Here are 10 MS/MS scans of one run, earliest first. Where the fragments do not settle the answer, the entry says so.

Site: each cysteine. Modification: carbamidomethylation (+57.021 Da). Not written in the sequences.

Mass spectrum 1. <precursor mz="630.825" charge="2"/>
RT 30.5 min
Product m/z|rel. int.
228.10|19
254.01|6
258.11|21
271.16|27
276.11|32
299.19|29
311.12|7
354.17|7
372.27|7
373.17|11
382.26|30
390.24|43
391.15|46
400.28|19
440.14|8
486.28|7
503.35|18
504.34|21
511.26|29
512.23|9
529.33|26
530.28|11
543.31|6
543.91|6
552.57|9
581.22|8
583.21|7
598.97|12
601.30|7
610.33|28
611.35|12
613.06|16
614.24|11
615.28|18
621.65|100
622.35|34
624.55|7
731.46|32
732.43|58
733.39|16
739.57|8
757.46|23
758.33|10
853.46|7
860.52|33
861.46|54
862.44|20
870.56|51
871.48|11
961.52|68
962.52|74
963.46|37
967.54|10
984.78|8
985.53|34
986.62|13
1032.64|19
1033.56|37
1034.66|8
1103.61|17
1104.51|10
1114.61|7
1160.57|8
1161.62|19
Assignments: 276.11 (y2 +EK); 391.15 (y3 +N[Deamidated]); 504.34 (y4 +L); 732.43 (y6 +VE); 861.46 (y7 +E); 962.52 (y8 +T); 1033.56 (y9 +A); 1161.62 (y11 +GA); 581.22 (y11²⁺); 228.10 (b3 +VGA); 299.19 (b4 +A); 400.28 (b5 +T); 529.33 (b6 +E); 757.46 (b8 +VE); 870.56 (b9 +L); 985.53 (b10 +N[Deamidated]); 1114.61 (b11 +E); 258.11 (y2-H2O); 373.17 (y3-H2O); 486.28 (y4-H2O); 615.28 (y5-H2O); 543.91 (y10-H2O²⁺); 382.26 (b5-H2O); 511.26 (b6-H2O); 610.33 (b7-H2O); 853.46 (b9-NH3); 967.54 (b10-H2O); 271.16 (a4); 372.27 (a5); 621.65 (precursor-H2O²⁺); 512.23 (b6-H2O 13C); 530.28 (b6 13C); 611.35 (b7-H2O 13C); 733.39 (y6 13C); 758.33 (b8 13C); 862.44 (y7 13C); 871.48 (b9 13C); 963.46 (y8 13C); 986.62 (b10 13C); 1034.66 (y9 13C)
Sequence: VGAATEVELN[Deamidated]EK - very likely, 85%

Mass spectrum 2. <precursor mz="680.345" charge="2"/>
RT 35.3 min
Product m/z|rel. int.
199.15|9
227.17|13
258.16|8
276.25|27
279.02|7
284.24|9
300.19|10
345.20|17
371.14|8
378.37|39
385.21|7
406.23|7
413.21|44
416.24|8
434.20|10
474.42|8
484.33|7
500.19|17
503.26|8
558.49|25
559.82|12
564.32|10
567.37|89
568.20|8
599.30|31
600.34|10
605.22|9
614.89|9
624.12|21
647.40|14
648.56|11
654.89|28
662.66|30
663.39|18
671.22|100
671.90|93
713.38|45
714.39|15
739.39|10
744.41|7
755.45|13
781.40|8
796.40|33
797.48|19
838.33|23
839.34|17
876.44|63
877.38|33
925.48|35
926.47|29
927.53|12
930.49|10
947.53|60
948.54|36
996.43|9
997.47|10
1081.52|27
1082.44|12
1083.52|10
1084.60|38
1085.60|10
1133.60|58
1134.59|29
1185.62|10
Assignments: 276.25 (y2 +TR); 599.30 (y4 +WH); 713.38 (y5 +N); 876.44 (y6 +Y); 947.53 (y7 +A); 474.42 (y7²⁺); 1133.60 (y9 +GE); 567.37 (y9²⁺); 624.12 (y10²⁺ +L); 227.17 (b2 +LL); 284.24 (b3 +G); 484.33 (b5 +EA); 647.40 (b6 +Y); 1084.60 (b9 +NWH); 1185.62 (b10 +T); 258.16 (y2-H2O); 558.49 (y9-H2O²⁺); 744.41 (b7-NH3); 199.15 (a2); 385.21 (a4); 413.21 (y3 or b4); 930.49 (b8-NH3 or y7-NH3); 671.22 (precursor-H2O²⁺); 600.34 (y4 13C); 714.39 (y5 13C); 877.38 (y6 13C); 948.54 (y7 13C); 1085.60 (b9 13C); 1134.59 (y9 13C)
Sequence: LLGEAYNWHTR - near certain, 99%

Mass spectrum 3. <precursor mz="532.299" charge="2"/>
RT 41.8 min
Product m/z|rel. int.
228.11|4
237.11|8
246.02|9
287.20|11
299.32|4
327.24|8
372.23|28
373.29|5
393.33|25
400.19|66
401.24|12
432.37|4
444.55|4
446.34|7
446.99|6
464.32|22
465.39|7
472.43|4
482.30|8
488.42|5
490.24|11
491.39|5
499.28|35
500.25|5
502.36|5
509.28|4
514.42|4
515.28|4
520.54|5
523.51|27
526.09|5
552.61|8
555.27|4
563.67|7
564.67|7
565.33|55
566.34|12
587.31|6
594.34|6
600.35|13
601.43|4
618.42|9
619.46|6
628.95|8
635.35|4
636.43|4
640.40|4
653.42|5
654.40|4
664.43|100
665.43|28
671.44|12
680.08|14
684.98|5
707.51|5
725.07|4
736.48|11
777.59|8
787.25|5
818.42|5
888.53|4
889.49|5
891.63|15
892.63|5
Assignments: 393.33 (y3 +FAR); 464.32 (y4 +A); 565.33 (y5 +T); 664.43 (y6 +V); 777.59 (y7 +I); 891.63 (y8 +N); 287.20 (b3 +ATN); 400.19 (b4 +I); 499.28 (b5 +V); 600.35 (b6 +T); 671.44 (b7 +A); 818.42 (b8 +F); 889.49 (b9 +A); 482.30 (b5-NH3); 653.42 (b7-H2O); 372.23 (a4); 523.51 (precursor-H2O²⁺); 401.24 (b4 13C); 465.39 (y4 13C); 500.25 (b5 13C); 566.34 (y5 13C); 601.43 (b6 13C); 665.43 (y6 13C); 892.63 (y8 13C)
Sequence: ATNIVTAFAR - near certain, 99%

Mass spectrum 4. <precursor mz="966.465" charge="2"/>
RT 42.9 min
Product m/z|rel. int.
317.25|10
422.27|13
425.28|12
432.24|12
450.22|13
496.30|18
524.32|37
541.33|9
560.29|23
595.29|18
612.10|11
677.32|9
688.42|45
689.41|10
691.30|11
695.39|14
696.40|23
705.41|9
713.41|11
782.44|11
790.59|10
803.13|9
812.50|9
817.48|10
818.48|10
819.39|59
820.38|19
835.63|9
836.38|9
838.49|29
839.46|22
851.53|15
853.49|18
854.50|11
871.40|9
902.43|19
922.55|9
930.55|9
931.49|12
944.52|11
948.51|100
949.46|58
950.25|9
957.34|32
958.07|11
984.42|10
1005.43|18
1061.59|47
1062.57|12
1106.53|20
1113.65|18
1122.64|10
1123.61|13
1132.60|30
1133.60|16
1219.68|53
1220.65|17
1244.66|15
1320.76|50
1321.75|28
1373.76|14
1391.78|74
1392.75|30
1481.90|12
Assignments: 317.25 (y3 +AAR); 432.24 (y4 +N[Deamidated]); 560.29 (y5 +Q); 688.42 (y6 +Q); 819.39 (y7 +M); 948.51 (y8 +E); 1061.59 (y9 +L); 1132.60 (y10 +A); 1219.68 (y11 +S); 1320.76 (y12 +T); 1391.78 (y13 +A); 803.13 (y16²⁺ +GGV); 838.49 (y17²⁺ +A); 541.33 (b7); 713.41 (b9 +AT); 871.40 (b11 +SA); 1113.65 (b13 +LE); 1244.66 (b14 +M); 1373.76 (y13-H2O); 425.28 (b6-NH3); 524.32 (b7-NH3); 595.29 (b8-NH3); 695.39 (b9-H2O); 696.40 (b9-NH3); 782.44 (b10-H2O); 853.49 (b11-H2O); 957.34 (precursor-H2O²⁺); 689.41 (y6 13C); 820.38 (y7 13C); 949.46 (y8 13C); 1062.57 (y9 13C); 1133.60 (y10 13C); 1220.65 (y11 13C); 1321.75 (y12 13C); 1392.75 (y13 13C)
Sequence: AANAGGVATSALEMQQN[Deamidated]AAR - very likely, 90% or AANAGGVATSALEMQQ[Deamidated]NAAR - long shot, 5%
Too few site-determining ions to place the modification firmly.

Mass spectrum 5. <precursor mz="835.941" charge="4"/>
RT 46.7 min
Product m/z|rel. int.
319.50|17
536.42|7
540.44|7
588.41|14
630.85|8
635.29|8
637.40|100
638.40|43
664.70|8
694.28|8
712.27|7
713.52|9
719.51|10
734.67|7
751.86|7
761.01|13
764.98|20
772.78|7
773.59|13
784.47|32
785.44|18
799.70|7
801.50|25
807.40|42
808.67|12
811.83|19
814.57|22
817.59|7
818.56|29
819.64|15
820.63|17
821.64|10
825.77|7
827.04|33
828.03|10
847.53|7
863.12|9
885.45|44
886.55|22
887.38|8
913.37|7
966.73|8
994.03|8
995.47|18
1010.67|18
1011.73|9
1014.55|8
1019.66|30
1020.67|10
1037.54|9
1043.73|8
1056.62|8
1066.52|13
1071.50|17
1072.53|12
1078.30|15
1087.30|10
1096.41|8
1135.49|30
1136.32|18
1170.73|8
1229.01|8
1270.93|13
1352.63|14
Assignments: 540.44 (y4); 637.40 (y5 +P); 319.50 (y5²⁺); 784.47 (y6 +F); 885.45 (y7 +T); 1071.50 (y8 +W); 536.42 (y8²⁺); 694.28 (y12²⁺); 1043.73 (y28³⁺); 827.04 (b15²⁺); 1135.49 (b22²⁺); 1229.01 (b23²⁺ +W); 1352.63 (b25²⁺ +TF); 638.40 (y5 13C); 785.44 (y6 13C); 886.55 (y7 13C); 1072.53 (y8 13C)
Sequence: DPAPQVQ[Deamidated]QAPLRPRPTVTTGSAWTFPHVER - long shot, 25% or DPAPQVQQAPLRPRPTVTTGSAWTFPHVER selected as M+1 - long shot, 25% or DPAPQVQQ[Deamidated]APLRPRPTVTTGSAWTFPHVER - long shot, 20% or DPAPQ[Deamidated]VQQAPLRPRPTVTTGSAWTFPHVER - long shot, 15%
The extra dalton could be deamidation or an isotope peak.

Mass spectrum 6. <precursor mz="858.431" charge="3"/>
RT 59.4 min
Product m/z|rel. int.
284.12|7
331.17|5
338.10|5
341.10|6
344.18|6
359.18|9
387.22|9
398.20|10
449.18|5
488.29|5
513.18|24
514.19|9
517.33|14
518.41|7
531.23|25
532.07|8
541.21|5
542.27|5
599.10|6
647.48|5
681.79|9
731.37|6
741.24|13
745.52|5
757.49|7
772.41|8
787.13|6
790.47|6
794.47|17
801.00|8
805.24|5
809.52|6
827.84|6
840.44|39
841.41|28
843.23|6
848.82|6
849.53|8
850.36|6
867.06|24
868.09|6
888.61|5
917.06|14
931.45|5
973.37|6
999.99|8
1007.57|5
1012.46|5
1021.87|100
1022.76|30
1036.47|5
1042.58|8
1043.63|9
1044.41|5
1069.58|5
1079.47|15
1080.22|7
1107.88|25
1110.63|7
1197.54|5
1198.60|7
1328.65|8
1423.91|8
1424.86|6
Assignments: 1198.60 (y12); 917.06 (y18²⁺); 1021.87 (y20²⁺ +PI); 681.79 (y20³⁺); 1079.47 (y21²⁺ +D); 1107.88 (y22²⁺ +G); 359.18 (b4); 531.23 (b6 +GD); 741.24 (b8 +PI); 840.44 (b9 +V); 1012.46 (b11 +TA); 341.10 (b4-H2O); 398.20 (b5-H2O); 513.18 (b6-H2O); 514.19 (b6-H2O 13C); 532.07 (b6 13C)
Sequence: GGDEGDPIVTAHPESPAAQ[Deamidated]AIVELAK - toss-up, 55% or GGDEGDPIVTAHPESPAAQAIVELAK selected as M+1 - long shot, 5%
The extra dalton could be deamidation or an isotope peak.

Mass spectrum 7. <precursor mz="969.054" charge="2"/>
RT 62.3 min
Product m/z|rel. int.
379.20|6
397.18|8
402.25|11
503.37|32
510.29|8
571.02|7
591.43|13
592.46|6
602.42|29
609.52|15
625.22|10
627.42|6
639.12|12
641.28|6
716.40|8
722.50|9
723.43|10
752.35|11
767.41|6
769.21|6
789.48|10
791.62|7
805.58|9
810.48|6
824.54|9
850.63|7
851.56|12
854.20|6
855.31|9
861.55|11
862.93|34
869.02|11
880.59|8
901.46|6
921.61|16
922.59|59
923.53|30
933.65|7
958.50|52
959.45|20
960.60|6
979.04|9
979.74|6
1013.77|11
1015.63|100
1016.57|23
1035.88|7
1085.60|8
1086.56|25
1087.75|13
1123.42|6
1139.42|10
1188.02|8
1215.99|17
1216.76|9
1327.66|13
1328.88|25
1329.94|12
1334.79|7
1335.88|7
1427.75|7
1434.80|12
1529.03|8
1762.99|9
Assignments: 402.25 (y3 +QVR); 503.37 (y4 +T); 602.42 (y5 +V); 861.55 (y7 +CV); 958.50 (y8 +P); 1015.63 (y9 +G); 1086.56 (y10 +A); 1328.88 (y12 +IQ[Deamidated]); 1427.75 (y13 +V); 1529.03 (y14 +T); 862.93 (y16²⁺ +PV); 510.29 (b5); 609.52 (b6 +V); 722.50 (b7 +I); 851.56 (b8 +Q[Deamidated]); 922.59 (b9 +A); 979.74 (b10 +G); 1335.88 (b13 +PCV); 1434.80 (b14 +V); 1762.99 (b17 +TQV); 805.58 (y15-H2O²⁺); 854.20 (y16-H2O²⁺); 591.43 (b6-H2O); 923.53 (b9 13C); 959.45 (y8 13C); 1016.57 (y9 13C); 1087.75 (y10 13C); 1329.94 (y12 13C)
Sequence: IVPVTVIQ[Deamidated]AGPCVVTQVR - near certain, 98%

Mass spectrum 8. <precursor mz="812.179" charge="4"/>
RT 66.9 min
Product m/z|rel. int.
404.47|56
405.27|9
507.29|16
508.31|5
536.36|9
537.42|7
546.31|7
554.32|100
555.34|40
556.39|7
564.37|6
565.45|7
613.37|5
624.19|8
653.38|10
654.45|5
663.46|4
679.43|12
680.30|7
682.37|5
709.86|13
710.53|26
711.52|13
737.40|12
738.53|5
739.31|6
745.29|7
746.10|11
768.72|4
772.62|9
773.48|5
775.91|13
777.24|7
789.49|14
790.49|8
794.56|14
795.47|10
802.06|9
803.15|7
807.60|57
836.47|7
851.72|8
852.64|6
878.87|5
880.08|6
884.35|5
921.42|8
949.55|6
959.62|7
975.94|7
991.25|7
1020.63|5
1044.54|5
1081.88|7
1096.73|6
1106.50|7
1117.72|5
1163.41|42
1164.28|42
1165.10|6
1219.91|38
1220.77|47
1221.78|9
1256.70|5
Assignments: 554.32 (y6); 653.38 (y7 +V); 710.53 (y8 +G); 807.60 (y9 +P); 404.47 (y9²⁺); 1221.78 (y13); 709.86 (b12²⁺); 802.06 (b14²⁺ +AL); 851.72 (b15²⁺ +V); 880.08 (b16²⁺ +G); 1163.41 (b21²⁺); 1219.91 (b22²⁺ +L); 536.36 (y6-H2O); 789.49 (y9-H2O); 555.34 (y6 13C); 654.45 (y7 13C); 711.52 (y8 13C); 790.49 (y9-H2O 13C)
Sequence: YLVSPERYPELAALVGEHADN[Deamidated]LPGVPGVGPK - toss-up, 45% or YLVSPERYPELAALVGEHADNLPGVPGVGPK selected as M+1 - long shot, 35%

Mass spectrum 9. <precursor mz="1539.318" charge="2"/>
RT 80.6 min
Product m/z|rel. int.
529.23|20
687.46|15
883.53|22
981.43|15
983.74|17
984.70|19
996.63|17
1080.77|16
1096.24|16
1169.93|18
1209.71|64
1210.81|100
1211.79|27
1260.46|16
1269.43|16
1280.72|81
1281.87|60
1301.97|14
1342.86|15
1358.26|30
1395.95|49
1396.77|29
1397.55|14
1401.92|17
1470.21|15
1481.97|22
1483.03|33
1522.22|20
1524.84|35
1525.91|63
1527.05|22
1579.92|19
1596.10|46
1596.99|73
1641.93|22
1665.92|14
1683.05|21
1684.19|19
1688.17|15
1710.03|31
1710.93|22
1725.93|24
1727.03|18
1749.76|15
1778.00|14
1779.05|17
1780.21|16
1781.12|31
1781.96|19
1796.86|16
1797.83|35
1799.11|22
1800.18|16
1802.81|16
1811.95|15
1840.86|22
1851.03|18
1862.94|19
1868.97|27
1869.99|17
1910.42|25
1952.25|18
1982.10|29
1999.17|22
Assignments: 983.74 (y9); 1209.71 (y11 +PE); 1280.72 (y12 +A); 1395.95 (y13 +D); 1524.84 (y14 +E); 1596.10 (y15 +A); 687.46 (b7); 883.53 (b9 +PV); 996.63 (b10 +L); 1481.97 (b15); 1796.86 (b18 +AED); 1080.77 (b11-NH3); 1779.05 (b18-H2O); 1851.03 (b19-NH3); 529.23 (y5 or b5); 1281.87 (y12 13C); 1396.77 (y13 13C); 1780.21 (b18-H2O 13C)
Sequence: TQVSLASPVLTAEALAEDAPELLLDGEPVK selected as M+1 - toss-up, 55% or TQ[Deamidated]VSLASPVLTAEALAEDAPELLLDGEPVK - long shot, 35%
The extra dalton could be deamidation or an isotope peak.

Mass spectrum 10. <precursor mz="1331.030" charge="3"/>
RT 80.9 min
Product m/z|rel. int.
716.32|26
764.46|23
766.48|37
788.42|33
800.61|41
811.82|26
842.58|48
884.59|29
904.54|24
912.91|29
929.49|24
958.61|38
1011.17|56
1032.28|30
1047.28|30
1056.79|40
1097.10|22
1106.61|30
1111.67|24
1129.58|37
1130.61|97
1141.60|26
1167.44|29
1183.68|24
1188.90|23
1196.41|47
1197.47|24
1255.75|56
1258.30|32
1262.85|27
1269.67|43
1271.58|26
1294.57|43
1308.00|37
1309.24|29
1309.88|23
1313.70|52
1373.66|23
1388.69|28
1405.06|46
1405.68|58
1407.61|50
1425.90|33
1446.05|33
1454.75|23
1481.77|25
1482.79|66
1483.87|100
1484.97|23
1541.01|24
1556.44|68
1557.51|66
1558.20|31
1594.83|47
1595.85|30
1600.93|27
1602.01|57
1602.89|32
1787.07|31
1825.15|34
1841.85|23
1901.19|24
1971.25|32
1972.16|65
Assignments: 800.61 (y6); 929.49 (y7 +E); 1129.58 (y9 +AE); 1481.77 (y13); 1594.83 (y14 +L); 1011.17 (y18²⁺); 1196.41 (y21²⁺ +WLA); 1294.57 (y23²⁺ +PV); 1600.93 (b15); 1787.07 (b16 +W); 1971.25 (b18 +LA); 1255.75 (b23²⁺); 1483.87 (b14-H2O); 1111.67 (b10-H2O or y9-H2O); 1373.66 (b26-H2O²⁺ or b26-NH3²⁺); 1484.97 (b14-H2O 13C); 1595.85 (y14 13C)
Sequence: FIGVLVEHYAGAFPVWLAPTQ[Deamidated]VLGVPVAEEFDDYLK - toss-up, 60% or FIGVLVEHYAGAFPVWLAPTQVLGVPVAEEFDDYLK selected as M+1 - long shot, 15%
The extra dalton could be deamidation or an isotope peak.

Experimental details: Species of origin: Cutibacterium granulosum DSM 20700. Protease used: trypsin. These are CID spectra acquired on Orbitrap Fusion Lumos. Low-resolution MS/MS; allow 0.5 m/z on fragment masses.